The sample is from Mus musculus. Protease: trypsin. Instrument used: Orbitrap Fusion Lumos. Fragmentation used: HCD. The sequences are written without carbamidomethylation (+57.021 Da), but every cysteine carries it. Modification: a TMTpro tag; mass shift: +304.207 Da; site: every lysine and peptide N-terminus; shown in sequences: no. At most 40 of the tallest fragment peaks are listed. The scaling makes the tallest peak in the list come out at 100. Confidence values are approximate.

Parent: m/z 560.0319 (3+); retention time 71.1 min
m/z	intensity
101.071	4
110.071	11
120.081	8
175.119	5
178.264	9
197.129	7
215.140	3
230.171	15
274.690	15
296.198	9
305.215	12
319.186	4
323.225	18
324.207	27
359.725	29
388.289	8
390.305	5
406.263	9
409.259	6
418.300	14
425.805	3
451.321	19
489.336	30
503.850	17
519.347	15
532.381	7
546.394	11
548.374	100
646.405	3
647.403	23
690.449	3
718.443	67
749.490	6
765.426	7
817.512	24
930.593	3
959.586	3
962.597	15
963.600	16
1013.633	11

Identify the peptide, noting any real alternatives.
TIQAVLTVPK - 99%

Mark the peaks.
ion	m/z
y1 +K	451.321
y2 +P	548.374
y2^2+	274.690
b1 +T	406.263
b2 +I	519.347
b3 +Q	647.403
b4 +A	718.443
b5 +V	817.512
b6 +L	930.593
b7-18	1013.633
a4	690.449
int(VP)	197.129
int(LT)	215.140
imm Q	101.071
cleaved tag	305.215

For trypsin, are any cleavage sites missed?
No site was missed.

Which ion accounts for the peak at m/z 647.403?
At m/z 647.403: b3, corresponding to the first 3 residues (TIQ), charge 1+.

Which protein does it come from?
Pigment epithelium-derived factor (Serpinf1, P97298), residues 306 to 315.